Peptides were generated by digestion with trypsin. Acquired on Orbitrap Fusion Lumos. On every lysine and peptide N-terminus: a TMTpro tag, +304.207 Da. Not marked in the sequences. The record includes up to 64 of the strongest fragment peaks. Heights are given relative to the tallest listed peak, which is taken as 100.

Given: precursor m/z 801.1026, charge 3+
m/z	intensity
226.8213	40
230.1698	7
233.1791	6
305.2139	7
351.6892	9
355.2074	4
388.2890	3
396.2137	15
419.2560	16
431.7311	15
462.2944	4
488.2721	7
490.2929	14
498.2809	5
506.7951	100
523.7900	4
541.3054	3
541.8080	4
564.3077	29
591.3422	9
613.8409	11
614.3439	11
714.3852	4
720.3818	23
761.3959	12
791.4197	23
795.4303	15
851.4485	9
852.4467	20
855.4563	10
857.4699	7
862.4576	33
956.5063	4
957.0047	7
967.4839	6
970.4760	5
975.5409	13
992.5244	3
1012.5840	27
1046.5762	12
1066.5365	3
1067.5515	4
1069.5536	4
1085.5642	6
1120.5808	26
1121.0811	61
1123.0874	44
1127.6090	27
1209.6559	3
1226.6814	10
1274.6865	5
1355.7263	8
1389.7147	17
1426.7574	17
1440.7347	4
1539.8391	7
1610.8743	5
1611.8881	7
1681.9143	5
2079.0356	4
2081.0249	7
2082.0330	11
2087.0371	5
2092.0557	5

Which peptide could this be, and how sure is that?
NATEAALAEVN[+0.9840]NQYKR
Assignment confidence: very high

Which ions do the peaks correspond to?
- 305.2139: intact tag
- 419.2560: b1
- 462.2944: a2
- 490.2929: b2
- 498.2809: y5-NH3(2+)
- 506.7951: y5(2+)
- 564.3077: y6(2+)
- 591.3422: b3
- 613.8409: y7(2+)
- 614.3439: y7(2+)+i
- 720.3818: b4
- 791.4197: b5
- 795.4303: prec-NH3(3+)
- 862.4576: b6
- 956.5063: y14(2+)
- 957.0047: y14(2+)+i
- 975.5409: b7
- 1012.5840: y5
- 1046.5762: b8
- 1127.6090: y6
- 1209.6559: y7-NH3
- 1226.6814: y7
- 1274.6865: b10
- 1355.7263: y8
- 1389.7147: b11
- 1426.7574: y9
- 1539.8391: y10
- 1610.8743: y11
- 1611.8881: y11+i
- 1681.9143: y12

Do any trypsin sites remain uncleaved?
Yes: after K15 (1 in all).

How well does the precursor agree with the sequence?
Calculated m/z 801.1038 implies an error of -1.4 ppm.

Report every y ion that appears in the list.
y5, y6, y7, y8, y9, y10, y11, y12 and y14.